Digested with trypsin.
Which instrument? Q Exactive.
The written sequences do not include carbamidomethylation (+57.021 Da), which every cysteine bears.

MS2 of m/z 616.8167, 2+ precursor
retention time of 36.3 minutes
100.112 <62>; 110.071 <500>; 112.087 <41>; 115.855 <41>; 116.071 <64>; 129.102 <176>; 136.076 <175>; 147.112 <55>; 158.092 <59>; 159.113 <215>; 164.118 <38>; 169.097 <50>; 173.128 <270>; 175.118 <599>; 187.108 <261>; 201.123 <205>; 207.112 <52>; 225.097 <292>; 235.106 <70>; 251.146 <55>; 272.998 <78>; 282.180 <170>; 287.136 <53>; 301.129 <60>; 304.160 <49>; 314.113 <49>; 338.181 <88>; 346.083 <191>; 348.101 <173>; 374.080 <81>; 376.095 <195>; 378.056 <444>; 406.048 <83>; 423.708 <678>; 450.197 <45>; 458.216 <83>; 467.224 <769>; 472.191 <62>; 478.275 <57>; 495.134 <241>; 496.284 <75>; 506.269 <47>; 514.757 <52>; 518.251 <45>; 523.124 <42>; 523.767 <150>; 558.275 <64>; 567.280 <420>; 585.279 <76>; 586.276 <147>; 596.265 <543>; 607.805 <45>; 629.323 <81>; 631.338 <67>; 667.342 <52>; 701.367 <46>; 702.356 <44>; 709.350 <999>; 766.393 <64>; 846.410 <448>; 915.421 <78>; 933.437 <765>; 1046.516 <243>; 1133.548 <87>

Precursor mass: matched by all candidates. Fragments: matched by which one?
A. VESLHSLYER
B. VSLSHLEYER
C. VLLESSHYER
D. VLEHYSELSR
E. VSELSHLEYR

Candidate B: VSLSHLEYER.

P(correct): 0.99
Labelled peaks:
- 709.35: y5
- 467.22: y3
- 933.44: y7
- 423.71: y6++
- 175.12: y1
- 596.27: y4
- 110.07: imm H
- 846.41: y6
- 567.28: y9++
- 225.10: int SH
- 173.13: int SL-CO
- 187.11: b2
- 1046.52: y8
- 159.11: a2
- 201.12: int SL
- 136.08: imm Y
- 282.18: b3-H2O
- 523.77: y8++
- 338.18: int LSH
- 1133.55: y9
- 458.22: y7-H2O++
- 915.42: y7-H2O
- 558.28: y9-H2O++
- 158.09: y1-NH3
- 287.14: y2-NH3
- 514.76: y8-H2O++
- 169.10: b2-H2O
- 304.16: y2
- 506.27: b5-H2O
- 450.20: y3-NH3
- 607.81: prec-H2O++
- 112.09: imm R-NH3